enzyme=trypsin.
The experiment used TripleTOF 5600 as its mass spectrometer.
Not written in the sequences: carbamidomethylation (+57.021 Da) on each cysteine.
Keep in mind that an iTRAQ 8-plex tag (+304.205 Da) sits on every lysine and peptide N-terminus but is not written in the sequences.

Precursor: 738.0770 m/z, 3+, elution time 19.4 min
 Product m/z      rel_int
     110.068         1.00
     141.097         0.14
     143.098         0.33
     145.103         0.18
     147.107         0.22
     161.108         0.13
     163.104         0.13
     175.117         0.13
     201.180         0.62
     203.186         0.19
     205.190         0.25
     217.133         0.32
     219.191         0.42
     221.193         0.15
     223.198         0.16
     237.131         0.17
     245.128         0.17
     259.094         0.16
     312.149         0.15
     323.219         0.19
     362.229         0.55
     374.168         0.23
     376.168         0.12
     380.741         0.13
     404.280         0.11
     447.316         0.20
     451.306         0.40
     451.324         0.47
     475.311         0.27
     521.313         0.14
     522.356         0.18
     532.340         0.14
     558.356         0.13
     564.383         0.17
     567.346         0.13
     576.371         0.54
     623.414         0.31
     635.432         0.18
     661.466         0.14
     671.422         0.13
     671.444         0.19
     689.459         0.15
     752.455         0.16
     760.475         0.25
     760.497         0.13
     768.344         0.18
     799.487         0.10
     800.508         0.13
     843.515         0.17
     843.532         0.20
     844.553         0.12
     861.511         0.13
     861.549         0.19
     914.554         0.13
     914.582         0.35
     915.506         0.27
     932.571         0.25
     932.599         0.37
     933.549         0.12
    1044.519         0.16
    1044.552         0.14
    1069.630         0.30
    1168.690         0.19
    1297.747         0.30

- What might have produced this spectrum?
  GITIATAHVEYETAK, probability 99%

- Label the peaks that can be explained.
  y1 at 451.324, y2 at 522.356, y3 at 623.414, y4 at 752.455, y5 at 915.506, y6 at 1044.552, b1 at 362.229, b2 at 475.311, b3 at 576.371, b4 at 689.459, b5 at 760.497, b6 at 861.549, b7 at 932.571, b8 at 1069.630, b9 at 1168.690, b10 at 1297.747, b3-H2O at 558.356, b4-H2O at 671.444, b6-H2O at 843.532, b7-H2O at 914.554, a2 at 447.316

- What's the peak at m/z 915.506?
  mz=915.506; ion=y5; description=the last 5 residues (YETAK), charge 1+